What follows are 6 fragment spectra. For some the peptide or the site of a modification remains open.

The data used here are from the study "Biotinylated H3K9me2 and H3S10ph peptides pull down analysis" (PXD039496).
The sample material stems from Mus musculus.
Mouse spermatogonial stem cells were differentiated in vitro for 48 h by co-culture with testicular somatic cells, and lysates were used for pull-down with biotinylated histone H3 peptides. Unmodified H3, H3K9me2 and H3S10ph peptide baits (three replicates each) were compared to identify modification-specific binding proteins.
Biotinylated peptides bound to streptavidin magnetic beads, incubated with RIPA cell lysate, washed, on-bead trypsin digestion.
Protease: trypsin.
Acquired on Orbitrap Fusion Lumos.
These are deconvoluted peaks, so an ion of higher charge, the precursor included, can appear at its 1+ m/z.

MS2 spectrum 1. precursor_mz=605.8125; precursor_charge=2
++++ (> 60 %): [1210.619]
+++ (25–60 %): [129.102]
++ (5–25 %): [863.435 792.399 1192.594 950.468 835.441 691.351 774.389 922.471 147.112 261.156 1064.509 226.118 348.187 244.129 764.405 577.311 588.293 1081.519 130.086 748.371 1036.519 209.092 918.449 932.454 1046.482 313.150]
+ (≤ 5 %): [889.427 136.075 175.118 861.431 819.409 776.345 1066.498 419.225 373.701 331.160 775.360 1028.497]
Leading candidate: (cam)-RLSYNTASNK
ID confidence: 55%
Identified fragments: y1-H2O (129.102); y1-NH3 (130.086); immonium Y (136.075); y1 (147.112); y2-NH3 (244.129); y2 (261.156); y3-NH3 (331.160); y3 (348.187); y4 (419.225); b4 (577.311); b5 (691.351); a6 (764.405); b6-H2O (774.389); b6 (792.399); a7 (835.441); b7 (863.435); a8 (922.471); b8-H2O (932.454); b8 (950.468); a9 (1036.519); b9 (1064.509); precursor (1210.619)

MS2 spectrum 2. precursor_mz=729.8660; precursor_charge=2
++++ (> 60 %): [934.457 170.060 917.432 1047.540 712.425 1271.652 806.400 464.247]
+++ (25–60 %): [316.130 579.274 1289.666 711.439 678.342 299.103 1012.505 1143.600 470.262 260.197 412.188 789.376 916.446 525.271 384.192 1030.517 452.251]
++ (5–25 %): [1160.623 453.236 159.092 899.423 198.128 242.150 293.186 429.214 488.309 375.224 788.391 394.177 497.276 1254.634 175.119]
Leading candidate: not identified

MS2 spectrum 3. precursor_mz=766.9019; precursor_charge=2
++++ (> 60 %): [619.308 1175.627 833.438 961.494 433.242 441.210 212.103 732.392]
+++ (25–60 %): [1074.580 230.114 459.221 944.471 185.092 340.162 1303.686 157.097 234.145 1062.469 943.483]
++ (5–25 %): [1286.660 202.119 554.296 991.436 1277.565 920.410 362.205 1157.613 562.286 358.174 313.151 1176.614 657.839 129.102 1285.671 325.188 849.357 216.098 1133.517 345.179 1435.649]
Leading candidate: (cam)-ATQTLQTLGEAQSK
ID confidence: 70%
Identified fragments: y1-H2O (129.102); a2 (202.119); b2-H2O (212.103); int. QS (216.098); b2 (230.114); y2 (234.145); b3-H2O (340.162); y3-NH3 (345.179); b3 (358.174); y3 (362.205); y4 (433.242); b4-H2O (441.210); b4 (459.221); b5-H2O (554.296); y5 (562.286); y6 (619.308); y7 (732.392); y8 (833.438); y9-H2O (943.483); y9-NH3 (944.471); y9 (961.494); y10 (1074.580); y11-H2O (1157.613); y11 (1175.627); y12-H2O (1285.671); y12-NH3 (1286.660); y12 (1303.686)

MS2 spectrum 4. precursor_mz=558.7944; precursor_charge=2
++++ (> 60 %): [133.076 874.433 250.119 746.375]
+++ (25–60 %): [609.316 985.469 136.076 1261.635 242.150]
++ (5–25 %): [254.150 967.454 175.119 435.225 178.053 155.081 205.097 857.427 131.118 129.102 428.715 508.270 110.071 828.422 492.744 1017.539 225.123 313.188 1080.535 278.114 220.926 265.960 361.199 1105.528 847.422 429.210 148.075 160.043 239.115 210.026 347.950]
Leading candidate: LQQHTFWR via the M+1 peak
ID confidence: 99%
Identified fragments: immonium H (110.071); y1 (175.119); b2-NH3 (225.123); b2 (242.150); y2 (361.199); y6-H2O++ (428.715); y6-NH3++ (429.210); y7-H2O++ (492.744); y3 (508.270); y4 (609.316); y5 (746.375); y6 (874.433); y7-NH3 (985.469)

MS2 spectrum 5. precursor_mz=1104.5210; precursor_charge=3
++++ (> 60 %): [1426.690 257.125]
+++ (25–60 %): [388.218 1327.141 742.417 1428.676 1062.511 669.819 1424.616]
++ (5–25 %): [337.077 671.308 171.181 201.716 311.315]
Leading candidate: AQGISDSPN(deam)GFLPDNLEEPAC(cam)LENPEKPSGK
ID confidence: 50%
Other candidates: AQGISDSPNGFLPDNLEEPAC(cam)LENPEKPSGK via the M+1 peak [10%]
A deamidated peptide is hard to tell from a heavier isotope of the unmodified one.
Identified fragments, assuming the first: b3 (257.125); y4 (388.218); y7 (742.417); y19++ (1062.511); y24++ (1327.141); y13 (1426.690)

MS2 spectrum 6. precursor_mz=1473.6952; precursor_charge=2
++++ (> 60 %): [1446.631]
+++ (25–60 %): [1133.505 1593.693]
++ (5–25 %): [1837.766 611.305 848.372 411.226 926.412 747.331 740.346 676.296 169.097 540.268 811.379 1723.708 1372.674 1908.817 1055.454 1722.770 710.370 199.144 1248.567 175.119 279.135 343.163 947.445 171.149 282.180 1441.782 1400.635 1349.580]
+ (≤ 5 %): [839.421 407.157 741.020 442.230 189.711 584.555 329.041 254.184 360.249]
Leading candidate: VVVPAIEEAEADEFPTDGEVTAQEEDR via the M+1 peak
ID confidence: 90%
Identified fragments: int. PA (169.097); a2 (171.149); y1 (175.119); b2 (199.144); int. PAI (282.180); int. PAIE (411.226); int. PAIEE (540.268); int. PAIEEA (611.305); y5 (676.296); y6 (747.331); y7 (848.372); y8 (947.445); y10 (1133.505); y12 (1349.580); y13 (1446.631); y14 (1593.693); y15 (1722.770); y16 (1837.766); y17 (1908.817)